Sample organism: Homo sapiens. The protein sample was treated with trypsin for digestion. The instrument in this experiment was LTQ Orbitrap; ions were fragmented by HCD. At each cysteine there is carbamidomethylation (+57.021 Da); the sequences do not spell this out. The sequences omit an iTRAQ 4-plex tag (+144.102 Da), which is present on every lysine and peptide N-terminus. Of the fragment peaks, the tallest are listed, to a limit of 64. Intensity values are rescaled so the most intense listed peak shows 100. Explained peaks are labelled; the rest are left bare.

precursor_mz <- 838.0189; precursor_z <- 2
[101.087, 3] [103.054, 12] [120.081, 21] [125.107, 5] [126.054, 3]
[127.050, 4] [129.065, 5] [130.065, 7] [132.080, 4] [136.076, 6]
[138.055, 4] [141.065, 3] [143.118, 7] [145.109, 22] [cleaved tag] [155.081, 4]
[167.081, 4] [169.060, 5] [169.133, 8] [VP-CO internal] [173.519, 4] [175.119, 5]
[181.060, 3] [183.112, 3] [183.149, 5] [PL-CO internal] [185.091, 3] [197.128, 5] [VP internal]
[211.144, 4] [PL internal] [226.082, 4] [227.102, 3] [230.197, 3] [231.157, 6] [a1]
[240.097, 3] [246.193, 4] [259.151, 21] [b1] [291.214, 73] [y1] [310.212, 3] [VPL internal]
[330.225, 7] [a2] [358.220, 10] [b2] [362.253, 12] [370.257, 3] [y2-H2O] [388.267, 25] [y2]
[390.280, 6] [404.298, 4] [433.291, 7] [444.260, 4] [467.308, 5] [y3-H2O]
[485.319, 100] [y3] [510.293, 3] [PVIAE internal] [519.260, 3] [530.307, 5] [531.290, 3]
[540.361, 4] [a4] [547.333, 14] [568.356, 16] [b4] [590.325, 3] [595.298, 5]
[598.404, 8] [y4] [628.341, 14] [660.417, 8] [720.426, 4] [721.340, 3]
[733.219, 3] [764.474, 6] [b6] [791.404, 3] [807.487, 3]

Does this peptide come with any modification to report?
No modification to report.

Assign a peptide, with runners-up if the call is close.
NVPLPVIAELPPK 0.99